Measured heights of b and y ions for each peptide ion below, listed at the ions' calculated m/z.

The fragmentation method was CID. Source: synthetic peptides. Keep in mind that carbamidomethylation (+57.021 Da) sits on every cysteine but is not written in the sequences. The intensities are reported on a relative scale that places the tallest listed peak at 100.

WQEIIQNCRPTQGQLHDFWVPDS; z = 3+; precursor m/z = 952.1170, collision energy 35
315.15	1% (b2)
318.13	6% (y3)
417.20	1% (y4)
444.19	1% (b3)
557.27	1% (b4)
558.26	1% (y9++)
603.28	1% (y5)
614.80	1% (b9++)
622.29	1% (y10++)
663.32	1% (b10++)
670.36	1% (b5)
713.85	1% (b11++)
714.83	1% (y12++)
750.35	1% (y6)
765.35	1% (y13++)
777.88	1% (b12++)
798.41	1% (b6)
806.39	1% (b13++)
813.88	1% (y14++)
870.42	1% (b14++)
891.93	1% (y15++)
912.46	1% (b7)
926.96	1% (b15++)
971.95	1% (y16++)
995.49	1% (b16++)
1002.43	1% (y8)
1028.97	1% (y17++)
1053.00	1% (b17++)
1072.49	1% (b8)
1093.00	1% (y18++)
1115.52	1% (y9)
1126.54	3% (b18++)
1149.54	4% (y19++)
1206.08	3% (y20++)
1219.58	8% (b19++)
1228.59	1% (b9)
1243.57	1% (y10)
1269.11	100% (b20++)
1300.60	1% (y11)
1317.64	1% (b21++)
1325.64	1% (b10)
1334.63	1% (y22++)
1375.15	1% (b22++)
1426.69	1% (b11)
1428.65	1% (y12)
1554.75	1% (b12)
1626.75	1% (y14)
1739.83	1% (b14)
1852.91	1% (b15)

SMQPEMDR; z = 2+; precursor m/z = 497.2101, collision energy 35
175.12	1% (y1)
219.08	11% (b2)
275.62	1% (y4++)
290.15	4% (y2)
324.14	1% (y5++)
347.14	26% (b3)
388.17	35% (y6++)
421.19	2% (y3)
444.19	1% (b4)
453.69	1% (y7++)
550.23	1% (y4)
573.23	1% (b5)
647.28	100% (y5)
704.27	1% (b6)
775.34	24% (y6)
819.30	1% (b7)
906.38	1% (y7)

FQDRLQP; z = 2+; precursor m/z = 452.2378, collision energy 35
244.13	1% (y2)
257.16	1% (y4++)
274.13	1% (b4++)
276.13	9% (b2)
330.68	1% (b5++)
357.21	1% (y3)
378.70	2% (y6++)
391.16	2% (b3)
394.71	67% (b6++)
513.31	3% (y4)
547.26	2% (b4)
628.34	16% (y5)
660.35	7% (b5)
756.40	2% (y6)
788.40	100% (b6)

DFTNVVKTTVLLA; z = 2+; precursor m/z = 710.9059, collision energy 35
203.14	1% (y2)
263.10	1% (b2)
316.22	3% (y3)
364.15	1% (b3)
373.24	1% (y7++)
415.29	2% (y4)
453.24	1% (b8++)
472.31	1% (y9++)
478.19	1% (b4)
503.76	1% (b9++)
516.34	1% (y5)
529.33	1% (y10++)
553.30	10% (b10++)
577.26	12% (b5)
579.86	1% (y11++)
609.84	43% (b11++)
617.39	5% (y6)
653.39	5% (y12++)
666.38	100% (b12++)
676.33	11% (b6)
745.48	6% (y7)
804.43	3% (b7)
844.55	13% (y8)
905.47	2% (b8)
943.62	1% (y9)
1006.52	5% (b9)
1057.66	1% (y10)
1105.59	16% (b10)
1158.71	1% (y11)
1218.67	26% (b11)
1331.76	1% (b12)

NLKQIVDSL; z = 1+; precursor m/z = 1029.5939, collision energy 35
334.16	1% (y3)
356.23	6% (b3)
433.23	2% (y4)
484.29	30% (b4)
546.31	1% (y5)
597.37	50% (b5)
674.37	20% (y6)
696.44	64% (b6)
802.47	47% (y7)
811.47	100% (b7)
898.50	69% (b8)
915.55	9% (y8)

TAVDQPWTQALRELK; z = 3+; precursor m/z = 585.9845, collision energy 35
173.09	3% (b2)
195.12	1% (y3++)
260.20	1% (y2)
272.16	2% (b3)
273.17	1% (y4++)
365.23	1% (y6++)
387.19	1% (b4)
389.24	1% (y3)
429.26	1% (y7++)
479.79	1% (y8++)
515.25	2% (b5)
545.34	1% (y4)
612.30	1% (b6)
621.35	6% (y10++)
658.42	1% (y5)
684.36	1% (b12++)
685.38	6% (y11++)
729.46	1% (y6)
742.90	21% (y12++)
748.88	6% (b13++)
792.43	100% (y13++)
798.38	1% (b7)
827.95	5% (y14++)
857.52	1% (y7)
899.43	1% (b8)
958.57	1% (y8)
1027.48	1% (b9)
1367.71	1% (b12)

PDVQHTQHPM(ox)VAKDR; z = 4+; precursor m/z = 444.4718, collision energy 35
140.09	1% (y3+++)
145.58	1% (y2++)
175.12	7% (y1)
213.09	5% (b2)
245.14	2% (y4++)
245.80	1% (y6+++)
278.15	1% (y7+++)
289.14	3% (b5++)
290.15	2% (y2)
294.68	1% (y5++)
312.16	2% (b3)
315.15	1% (b8+++)
323.84	1% (y8+++)
339.66	2% (b6++)
366.52	4% (y9+++)
368.19	2% (y6++)
396.51	4% (b10+++)
400.20	5% (y10+++)
403.69	2% (b7++)
416.72	100% (y7++)
418.24	9% (y3)
440.21	1% (b4)
445.89	1% (y11+++)
453.22	1% (b12+++)
472.22	27% (b8++)
485.25	7% (y8++)
488.58	1% (y12+++)
489.28	8% (y4)
495.91	1% (b13+++)
520.75	2% (b9++)
521.60	18% (y13+++)
534.26	16% (b14+++)
549.28	7% (y9++)
559.94	36% (y14+++)
577.27	3% (b5)
588.35	5% (y5)
594.27	3% (b10++)
599.80	10% (y10++)
643.80	1% (b11++)
668.33	5% (y11++)
678.32	1% (b6)
679.32	1% (b12++)
732.36	1% (y12++)
735.38	1% (y6)
743.37	1% (b13++)
806.38	2% (b7)
832.43	1% (y7)
839.41	1% (y14++)
943.44	1% (b8)
969.49	1% (y8)

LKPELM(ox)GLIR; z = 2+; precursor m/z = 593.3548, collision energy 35
175.12	1% (y1)
242.19	14% (b2)
288.20	1% (y2)
291.19	1% (b5++)
303.18	1% (y5++)
339.24	1% (b3)
359.72	1% (y6++)
393.21	1% (b7++)
401.29	1% (y3)
424.24	1% (y7++)
449.76	1% (b8++)
458.31	2% (y4)
468.28	1% (b4)
472.77	69% (y8++)
506.30	1% (b9++)
536.81	5% (y9++)
581.37	1% (b5)
605.34	2% (y5)
718.43	4% (y6)
728.40	1% (b6)
785.42	1% (b7)
847.47	2% (y7)
898.51	1% (b8)
944.52	100% (y8)
1011.59	2% (b9)
1072.62	1% (y9)

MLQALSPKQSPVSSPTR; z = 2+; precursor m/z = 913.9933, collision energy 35
276.17	1% (y2)
373.19	8% (b3)
373.22	8% (y3)
435.25	1% (b8++)
444.23	7% (b4)
460.25	3% (y4)
499.28	1% (b9++)
543.80	2% (y10++)
547.28	5% (y5)
557.31	4% (b5)
591.32	1% (b11++)
592.33	5% (y11++)
635.84	6% (y12++)
640.86	1% (b12++)
644.34	5% (b6)
646.35	1% (y6)
684.37	1% (b13++)
692.38	3% (y13++)
727.89	9% (b14++)
727.90	9% (y14++)
741.40	1% (b7)
743.40	16% (y7)
776.41	1% (b15++)
791.93	13% (y15++)
830.44	21% (y8)
848.47	5% (y16++)
869.49	2% (b8)
958.50	14% (y9)
997.55	5% (b9)
1084.58	5% (b10)
1086.59	6% (y10)
1181.63	1% (b11)
1183.64	100% (y11)
1270.68	66% (y12)
1280.70	2% (b12)
1367.74	2% (b13)
1383.76	13% (y13)
1454.77	9% (b14)
1454.80	9% (y14)
1551.82	1% (b15)
1582.85	1% (y15)
1652.87	1% (b16)
1695.94	1% (y16)

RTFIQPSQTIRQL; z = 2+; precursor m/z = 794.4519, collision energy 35
258.16	1% (b2)
260.16	1% (y2)
372.21	1% (b6++)
405.22	4% (b3)
416.26	4% (y3)
423.25	1% (y7++)
471.77	1% (y8++)
479.76	1% (b8++)
518.31	14% (b4)
529.35	5% (y4)
530.28	5% (b9++)
586.82	2% (b10++)
592.34	1% (y10++)
630.39	8% (y5)
646.37	62% (b5)
664.88	100% (b11++)
716.40	13% (y12++)
743.42	2% (b6)
758.45	4% (y6)
830.45	7% (b7)
845.48	3% (y7)
942.54	52% (y8)
958.51	15% (b8)
1059.56	16% (b9)
1070.60	13% (y9)
1172.64	24% (b10)
1183.68	7% (y10)
1328.74	1% (b11)
1330.75	14% (y11)
1431.80	18% (y12)
1456.80	1% (b12)

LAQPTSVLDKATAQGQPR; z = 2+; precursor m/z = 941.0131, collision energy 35
272.17	1% (y2)
313.19	3% (b3)
400.23	1% (y3)
410.24	1% (b4)
457.25	8% (y4)
511.29	2% (b5)
527.30	1% (b10++)
536.28	1% (y10++)
585.31	8% (y5)
592.82	1% (y11++)
598.32	3% (b6)
613.34	7% (b12++)
642.36	2% (y12++)
656.35	10% (y6)
685.87	5% (y13++)
697.39	9% (b7)
736.40	1% (y14++)
741.40	5% (b15++)
757.40	21% (y7)
784.92	100% (y15++)
805.43	2% (b16++)
810.47	6% (b8)
828.43	32% (y8)
848.95	8% (y16++)
884.47	8% (y17++)
925.50	9% (b9)
956.53	34% (y9)
1053.59	4% (b10)
1071.55	22% (y10)
1124.63	8% (b11)
1184.64	27% (y11)
1225.68	3% (b12)
1283.71	7% (y12)
1296.72	3% (b13)
1370.74	9% (y13)
1424.77	3% (b14)
1471.79	3% (y14)
1481.80	1% (b15)
1568.84	16% (y15)
1609.85	4% (b16)
1706.91	2% (b17)

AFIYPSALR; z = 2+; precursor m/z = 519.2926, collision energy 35
175.12	1% (y1)
219.11	34% (b2)
223.64	1% (y4++)
272.17	3% (y5++)
288.20	2% (y2)
332.20	40% (b3)
353.70	3% (y6++)
359.24	1% (y3)
410.24	20% (y7++)
446.27	3% (y4)
483.77	3% (y8++)
495.26	46% (b4)
543.32	100% (y5)
592.31	2% (b5)
679.34	1% (b6)
706.39	83% (y6)
750.38	1% (b7)
819.47	58% (y7)
863.47	1% (b8)
966.54	1% (y8)

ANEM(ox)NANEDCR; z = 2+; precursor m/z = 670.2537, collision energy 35
315.13	13% (b3)
335.15	85% (y2)
450.18	48% (y3)
462.17	19% (b4)
513.19	4% (y8++)
576.21	19% (b5)
577.71	56% (y9++)
579.22	49% (y4)
634.74	28% (y10++)
647.25	34% (b6)
693.26	100% (y5)
761.29	8% (b7)
764.30	45% (y6)
878.34	44% (y7)
890.33	13% (b8)
1005.36	38% (b9)
1025.38	23% (y8)
1154.42	8% (y9)
1165.39	4% (b10)